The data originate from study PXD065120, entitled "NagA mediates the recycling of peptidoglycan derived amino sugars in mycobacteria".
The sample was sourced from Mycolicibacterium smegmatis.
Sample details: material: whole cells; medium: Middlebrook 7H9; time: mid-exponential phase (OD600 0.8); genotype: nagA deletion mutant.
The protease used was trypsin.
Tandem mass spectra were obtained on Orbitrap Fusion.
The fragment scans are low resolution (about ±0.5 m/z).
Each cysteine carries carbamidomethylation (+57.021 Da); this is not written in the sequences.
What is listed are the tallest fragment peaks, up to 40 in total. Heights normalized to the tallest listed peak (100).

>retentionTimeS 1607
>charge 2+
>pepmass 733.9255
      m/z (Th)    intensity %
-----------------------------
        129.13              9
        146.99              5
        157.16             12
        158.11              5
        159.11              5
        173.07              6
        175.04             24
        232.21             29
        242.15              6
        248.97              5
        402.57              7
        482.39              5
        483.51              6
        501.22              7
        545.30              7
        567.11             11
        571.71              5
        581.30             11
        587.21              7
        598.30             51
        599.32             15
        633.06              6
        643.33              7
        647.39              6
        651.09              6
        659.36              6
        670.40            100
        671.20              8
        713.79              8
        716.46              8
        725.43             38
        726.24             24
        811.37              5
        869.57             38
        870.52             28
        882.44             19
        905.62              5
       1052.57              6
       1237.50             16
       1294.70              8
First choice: RQVVDPLKEQVR
Conf.: 90%
Alternatives: none found
Molecular formula: C63H111N21O19 | Monoisotopic mass: 1465.8365 Da | Share of listed intensity explained: 30% | Protein's organism: Mycolicibacterium smegmatis | Order not shown by the fragments: R1-V4, P6-L7, K8-V11
What each peak is:
598.30: b5+
869.57: y7+
175.04: y1+
599.32: b5+ iso1
157.16: y1-H2O+
581.30: b5-NH3+
129.13: a1+
483.51: b4+
659.36: y5+